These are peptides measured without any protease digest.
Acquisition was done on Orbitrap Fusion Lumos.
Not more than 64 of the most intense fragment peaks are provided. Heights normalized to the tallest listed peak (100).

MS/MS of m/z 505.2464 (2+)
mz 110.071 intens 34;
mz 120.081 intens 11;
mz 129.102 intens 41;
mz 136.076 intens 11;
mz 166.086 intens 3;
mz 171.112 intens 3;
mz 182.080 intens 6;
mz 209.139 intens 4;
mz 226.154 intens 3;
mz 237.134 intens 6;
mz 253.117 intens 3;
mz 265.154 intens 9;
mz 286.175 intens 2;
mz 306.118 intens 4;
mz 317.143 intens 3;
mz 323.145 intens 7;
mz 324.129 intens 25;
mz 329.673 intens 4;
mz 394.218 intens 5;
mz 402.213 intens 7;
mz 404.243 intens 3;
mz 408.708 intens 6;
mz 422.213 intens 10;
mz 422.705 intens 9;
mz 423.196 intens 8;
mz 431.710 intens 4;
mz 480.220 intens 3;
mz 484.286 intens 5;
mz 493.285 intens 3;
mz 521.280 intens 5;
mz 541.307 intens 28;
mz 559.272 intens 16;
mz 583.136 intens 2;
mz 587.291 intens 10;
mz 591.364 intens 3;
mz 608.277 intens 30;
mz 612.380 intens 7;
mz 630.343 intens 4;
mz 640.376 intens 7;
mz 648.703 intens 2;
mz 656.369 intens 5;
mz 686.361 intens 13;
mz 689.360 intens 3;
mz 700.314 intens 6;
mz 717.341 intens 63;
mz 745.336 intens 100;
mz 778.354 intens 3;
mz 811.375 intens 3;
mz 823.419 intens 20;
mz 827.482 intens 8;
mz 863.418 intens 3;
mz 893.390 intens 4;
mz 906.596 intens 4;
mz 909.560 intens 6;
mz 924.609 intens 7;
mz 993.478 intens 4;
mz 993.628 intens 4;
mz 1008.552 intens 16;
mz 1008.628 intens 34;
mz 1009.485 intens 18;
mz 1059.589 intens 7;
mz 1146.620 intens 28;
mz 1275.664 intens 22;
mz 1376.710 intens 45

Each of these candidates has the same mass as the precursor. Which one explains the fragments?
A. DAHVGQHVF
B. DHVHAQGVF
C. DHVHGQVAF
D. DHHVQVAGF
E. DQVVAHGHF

Candidate A. Match counts for b and y ions: 12 for A, 6 for B, 4 for C, 3 for D and 2 for E.

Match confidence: almost certain
Assignments: b7 = 745.336, a7 = 717.341, immonium H = 110.071, b6 = 608.277, b3 = 324.129, y7 = 823.419, prec = 1009.485, y6 = 686.361, immonium F = 120.081, HVGQ internal = 422.213, y5 = 587.291, y2 = 265.154, b8 2+ = 422.705, b4 = 423.196, GQH internal = 323.145, y3 = 402.213, b3-H2O = 306.118, y1 = 166.086, b5 = 480.220